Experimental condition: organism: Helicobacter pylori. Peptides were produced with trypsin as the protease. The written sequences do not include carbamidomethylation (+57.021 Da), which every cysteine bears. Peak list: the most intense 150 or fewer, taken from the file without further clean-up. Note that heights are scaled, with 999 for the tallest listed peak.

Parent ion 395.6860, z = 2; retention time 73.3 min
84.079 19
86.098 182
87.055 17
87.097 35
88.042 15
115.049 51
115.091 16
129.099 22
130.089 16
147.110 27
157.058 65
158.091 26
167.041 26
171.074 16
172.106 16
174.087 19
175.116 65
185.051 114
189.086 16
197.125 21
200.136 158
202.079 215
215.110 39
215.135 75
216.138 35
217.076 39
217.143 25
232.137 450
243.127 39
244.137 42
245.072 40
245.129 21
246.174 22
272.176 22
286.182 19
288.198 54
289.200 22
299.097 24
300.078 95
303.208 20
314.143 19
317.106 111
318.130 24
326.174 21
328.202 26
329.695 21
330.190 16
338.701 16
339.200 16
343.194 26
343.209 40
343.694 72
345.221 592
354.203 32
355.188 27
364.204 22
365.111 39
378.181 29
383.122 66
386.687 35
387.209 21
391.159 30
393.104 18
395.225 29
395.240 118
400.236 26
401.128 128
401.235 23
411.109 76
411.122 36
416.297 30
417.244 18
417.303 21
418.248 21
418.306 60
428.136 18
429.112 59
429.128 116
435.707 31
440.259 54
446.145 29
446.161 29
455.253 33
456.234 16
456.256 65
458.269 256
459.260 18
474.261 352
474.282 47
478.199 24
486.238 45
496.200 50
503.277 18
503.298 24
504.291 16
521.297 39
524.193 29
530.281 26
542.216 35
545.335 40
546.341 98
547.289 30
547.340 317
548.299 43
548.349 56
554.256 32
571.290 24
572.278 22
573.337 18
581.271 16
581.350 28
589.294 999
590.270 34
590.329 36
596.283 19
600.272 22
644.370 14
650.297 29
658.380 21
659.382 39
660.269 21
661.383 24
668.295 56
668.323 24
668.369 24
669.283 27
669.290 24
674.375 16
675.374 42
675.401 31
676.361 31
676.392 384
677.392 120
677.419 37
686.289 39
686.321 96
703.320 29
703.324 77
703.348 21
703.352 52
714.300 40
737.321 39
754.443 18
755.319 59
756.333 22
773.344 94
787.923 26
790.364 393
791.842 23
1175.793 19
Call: SNDELGR - 0.99
Precursor mass error: -5.4 ppm
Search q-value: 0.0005
Precursor neutral mass: 789.357 Da
Peaks accounted for:
86.098,imm(L/I)
87.055,imm(N)
158.091,y1-NH3
174.087,a2
175.116,y1
185.051,b2-NH3
202.079,b2
215.110,y2-NH3
232.137,y2
245.072,int. DE
299.097,b3-H2O
300.078,b3-NH3
317.106,b3
328.202,y3-NH3
345.221,y3
386.687,precursor-H2O++
428.136,b4-H2O
429.128,b4-NH3
446.145,b4
456.256,y4-H2O
474.261,y4
542.216,b5-NH3
571.290,y5-H2O
589.294,y5
686.289,y6-NH3
703.324,y6